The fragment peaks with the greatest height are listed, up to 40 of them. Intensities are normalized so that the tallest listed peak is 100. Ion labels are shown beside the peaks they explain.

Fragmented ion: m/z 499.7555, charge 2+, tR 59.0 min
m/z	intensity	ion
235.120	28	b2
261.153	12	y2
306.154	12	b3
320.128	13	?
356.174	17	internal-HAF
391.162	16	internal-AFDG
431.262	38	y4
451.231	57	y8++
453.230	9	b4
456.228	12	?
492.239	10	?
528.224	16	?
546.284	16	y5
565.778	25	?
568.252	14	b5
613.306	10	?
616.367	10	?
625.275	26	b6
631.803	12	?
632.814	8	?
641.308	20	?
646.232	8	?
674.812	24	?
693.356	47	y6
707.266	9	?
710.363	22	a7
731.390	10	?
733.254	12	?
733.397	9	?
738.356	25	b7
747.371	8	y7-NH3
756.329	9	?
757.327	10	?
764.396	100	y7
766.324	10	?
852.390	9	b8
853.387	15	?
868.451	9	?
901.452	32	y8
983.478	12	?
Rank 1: PHAFDGLNK
Est. probability: 0.99
Calculated monoisotopic mass: 997.4981 Da; Error: -1.7 ppm; Intensity explained: 64%; Bond coverage: 8 of 8; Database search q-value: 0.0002; Measured neutral mass: 997.496 Da

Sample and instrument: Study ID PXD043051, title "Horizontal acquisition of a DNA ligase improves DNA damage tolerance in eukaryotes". Material from Adineta vaga was analysed. Enzyme: trypsin. MS/MS acquired on timsTOF Pro.